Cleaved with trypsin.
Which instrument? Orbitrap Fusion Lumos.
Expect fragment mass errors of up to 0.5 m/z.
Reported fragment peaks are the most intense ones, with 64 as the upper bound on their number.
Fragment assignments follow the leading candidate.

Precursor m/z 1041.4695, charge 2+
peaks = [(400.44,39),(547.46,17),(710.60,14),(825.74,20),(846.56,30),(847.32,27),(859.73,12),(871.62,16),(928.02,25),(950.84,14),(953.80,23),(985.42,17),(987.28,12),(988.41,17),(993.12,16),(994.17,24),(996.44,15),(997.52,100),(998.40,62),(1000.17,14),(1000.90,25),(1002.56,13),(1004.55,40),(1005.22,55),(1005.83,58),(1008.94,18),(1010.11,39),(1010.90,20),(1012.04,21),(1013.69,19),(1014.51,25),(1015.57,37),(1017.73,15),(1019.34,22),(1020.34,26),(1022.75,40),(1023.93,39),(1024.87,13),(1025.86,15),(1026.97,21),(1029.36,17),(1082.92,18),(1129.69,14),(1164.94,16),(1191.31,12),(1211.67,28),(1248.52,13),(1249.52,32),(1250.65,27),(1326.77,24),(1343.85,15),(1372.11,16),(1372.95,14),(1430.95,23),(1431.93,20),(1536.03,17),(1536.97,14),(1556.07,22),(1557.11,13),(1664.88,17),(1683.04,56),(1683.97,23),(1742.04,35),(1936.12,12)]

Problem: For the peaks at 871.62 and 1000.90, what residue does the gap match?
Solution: It works out to 129.28, which fits glutamate (E) (residue mass 129.04).

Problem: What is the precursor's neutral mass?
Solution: 2080.924 Da, calculated as (m/z − 1.00728) × 2.

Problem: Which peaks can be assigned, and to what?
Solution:
y4 400.44
y5 +F 547.46
y6 +Y 710.60
y7 +D 825.74
y8 +Q 953.80
y9 +E 1082.92
y10 +E 1211.67
y11 +D 1326.77
y13 +ND 1556.07
y15 +GE 1742.04
b9 871.62
b10 +E 1000.90
b11 +E 1129.69
b14 +QDY 1536.03
b15 +F 1683.04
b18 +PGV 1936.12
b15-H2O 1664.88
b14 iso1 1536.97
y13 iso1 1557.11
b15 iso1 1683.97

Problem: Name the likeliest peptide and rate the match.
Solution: {"AGVLGENDDEEQDYFPGVK": "high, 99%"}

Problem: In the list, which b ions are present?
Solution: b9, b10, b11, b14, b15 and b18.

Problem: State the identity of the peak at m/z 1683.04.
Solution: m/z: 1683.04 | Ion: b15 | Description: the first 15 residues (AGVLGENDDEEQDYF), charge 1+